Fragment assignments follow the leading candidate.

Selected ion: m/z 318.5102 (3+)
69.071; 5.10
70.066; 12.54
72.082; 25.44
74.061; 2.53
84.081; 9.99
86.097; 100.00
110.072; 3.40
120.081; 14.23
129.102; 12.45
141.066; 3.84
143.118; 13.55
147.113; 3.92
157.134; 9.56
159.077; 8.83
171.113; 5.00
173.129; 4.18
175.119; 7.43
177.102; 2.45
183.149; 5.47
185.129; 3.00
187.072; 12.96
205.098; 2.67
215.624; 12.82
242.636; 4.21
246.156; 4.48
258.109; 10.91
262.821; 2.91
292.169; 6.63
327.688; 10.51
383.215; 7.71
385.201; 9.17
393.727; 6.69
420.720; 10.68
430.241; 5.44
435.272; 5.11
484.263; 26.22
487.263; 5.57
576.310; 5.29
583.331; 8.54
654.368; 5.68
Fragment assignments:
- Imm-V, 72.082
- Imm-T, 74.061
- Imm-L/I, 86.097
- Imm-H, 110.072
- internal AV-CO, 143.118
- a2, 157.134
- internal AD-CO, 159.077
- internal AV, 171.113
- y1, 175.119
- b2, 185.129
- internal AD, 187.072
- y4^2, 242.636
- y2, 246.156
- internal ADA, 258.109
- y5^2, 292.169
- y6^2, 327.688
- y3, 383.215
- y7^2, 385.201
- y8^2, 420.720
- y4, 484.263
- y5, 583.331
- y6, 654.368
Proposed sequence: IADAVTHAR
Estimated confidence: 99%
Modified residues: none; Precursor mass error: -0.3 ppm; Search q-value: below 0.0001; Precursor neutral mass: 952.509 Da

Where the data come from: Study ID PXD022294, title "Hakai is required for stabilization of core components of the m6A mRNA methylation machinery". Sample from Drosophila melanogaster. Experimental condition: strain: S2R+; material: cells; genotype: control knockdown (lacZ dsRNA). The proteins were cleaved with trypsin. Acquisition: HCD on Q Exactive Plus.